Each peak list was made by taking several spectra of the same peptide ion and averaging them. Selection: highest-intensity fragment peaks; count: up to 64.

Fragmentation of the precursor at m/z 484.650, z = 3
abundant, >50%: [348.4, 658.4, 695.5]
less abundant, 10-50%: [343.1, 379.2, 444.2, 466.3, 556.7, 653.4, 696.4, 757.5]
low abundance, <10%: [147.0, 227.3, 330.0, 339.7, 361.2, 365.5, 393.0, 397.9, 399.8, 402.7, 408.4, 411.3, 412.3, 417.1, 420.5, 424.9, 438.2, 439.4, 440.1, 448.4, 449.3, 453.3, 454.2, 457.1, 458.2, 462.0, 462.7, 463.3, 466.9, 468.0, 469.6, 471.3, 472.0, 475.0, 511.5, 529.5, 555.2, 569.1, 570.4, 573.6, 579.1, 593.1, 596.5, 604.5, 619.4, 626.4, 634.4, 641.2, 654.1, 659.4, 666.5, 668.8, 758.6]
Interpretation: KAIVVFVPQPLLK (0.99)
Modified residues: none | Calculated mass: 1450.9276 Da | Bonds covered: 6 of 12
Interpreted peaks:
695.5 y6
348.4 y6^2+
397.9 y7^2+
471.3 y8^2+
570.4 y10^2+
412.3 b4
658.4 b6
757.5 b7
379.2 b7^2+
653.4 b12^2+
453.3 y4-NH3
659.4 b6 13C
696.4 y6 13C
758.6 b7 13C

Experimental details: The origin of the sample is Schizosaccharomyces pombe. Fragmentation: CID. Fragment m/z values are accurate only to about 0.5.